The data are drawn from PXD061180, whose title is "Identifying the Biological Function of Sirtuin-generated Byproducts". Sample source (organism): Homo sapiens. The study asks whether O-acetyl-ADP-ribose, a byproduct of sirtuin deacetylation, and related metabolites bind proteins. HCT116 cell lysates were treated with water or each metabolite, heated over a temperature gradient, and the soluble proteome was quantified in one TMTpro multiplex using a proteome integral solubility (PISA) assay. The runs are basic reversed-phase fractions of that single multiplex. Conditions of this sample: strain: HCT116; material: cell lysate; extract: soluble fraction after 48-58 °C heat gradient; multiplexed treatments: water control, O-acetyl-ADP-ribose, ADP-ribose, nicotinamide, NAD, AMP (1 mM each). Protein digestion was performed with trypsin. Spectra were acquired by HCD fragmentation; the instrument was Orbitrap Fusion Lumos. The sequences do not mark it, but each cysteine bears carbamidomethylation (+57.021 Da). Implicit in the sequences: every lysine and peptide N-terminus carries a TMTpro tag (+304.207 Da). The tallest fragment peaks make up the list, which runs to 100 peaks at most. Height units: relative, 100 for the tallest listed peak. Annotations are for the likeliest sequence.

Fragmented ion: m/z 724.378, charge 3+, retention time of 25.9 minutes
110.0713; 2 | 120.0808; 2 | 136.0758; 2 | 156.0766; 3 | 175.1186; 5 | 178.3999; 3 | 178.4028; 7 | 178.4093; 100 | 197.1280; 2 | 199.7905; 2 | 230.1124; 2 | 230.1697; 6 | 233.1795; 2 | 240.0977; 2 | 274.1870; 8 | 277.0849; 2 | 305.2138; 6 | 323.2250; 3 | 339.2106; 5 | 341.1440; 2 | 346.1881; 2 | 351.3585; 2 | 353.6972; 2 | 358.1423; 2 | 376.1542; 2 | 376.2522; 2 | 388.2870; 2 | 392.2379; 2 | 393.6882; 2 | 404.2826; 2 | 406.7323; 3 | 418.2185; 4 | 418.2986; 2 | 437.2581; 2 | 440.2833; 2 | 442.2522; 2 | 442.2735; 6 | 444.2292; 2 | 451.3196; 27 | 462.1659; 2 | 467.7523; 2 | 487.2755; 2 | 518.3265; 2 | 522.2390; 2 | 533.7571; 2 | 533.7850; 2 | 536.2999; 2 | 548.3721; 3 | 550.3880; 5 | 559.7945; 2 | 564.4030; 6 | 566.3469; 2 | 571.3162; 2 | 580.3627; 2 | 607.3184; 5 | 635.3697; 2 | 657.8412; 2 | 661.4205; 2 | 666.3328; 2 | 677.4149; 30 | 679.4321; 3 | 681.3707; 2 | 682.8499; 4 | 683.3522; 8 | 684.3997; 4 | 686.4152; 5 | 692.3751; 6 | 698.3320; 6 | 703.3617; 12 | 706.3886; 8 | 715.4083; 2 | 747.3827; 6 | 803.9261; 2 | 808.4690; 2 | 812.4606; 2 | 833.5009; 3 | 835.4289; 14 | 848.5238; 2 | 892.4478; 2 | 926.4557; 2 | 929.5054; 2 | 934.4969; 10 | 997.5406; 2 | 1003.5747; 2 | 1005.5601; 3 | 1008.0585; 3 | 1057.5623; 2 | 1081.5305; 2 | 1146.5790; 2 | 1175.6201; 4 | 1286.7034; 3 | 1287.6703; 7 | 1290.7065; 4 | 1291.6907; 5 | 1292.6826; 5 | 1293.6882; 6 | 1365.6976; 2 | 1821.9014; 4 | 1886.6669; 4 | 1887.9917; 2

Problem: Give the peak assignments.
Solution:
y1	451.3196
y2	580.3627
y3	677.4149
y3 2+	339.2106
y5	833.5009
b3	607.3184
b4	706.3886
b5	835.4289
b6	934.4969
b7	1081.5305
b8-CH4SO	1146.5790
int. EVM[Oxidation]-H2O	358.1423
int. EVM[Oxidation]	376.1542
int. M[Oxidation]EQG	462.1659
whole tag	305.2138

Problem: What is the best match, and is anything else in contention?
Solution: CAAVEVM[Oxidation]EQGVPEK (90%)

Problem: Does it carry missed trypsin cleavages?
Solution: Missed sites: 0.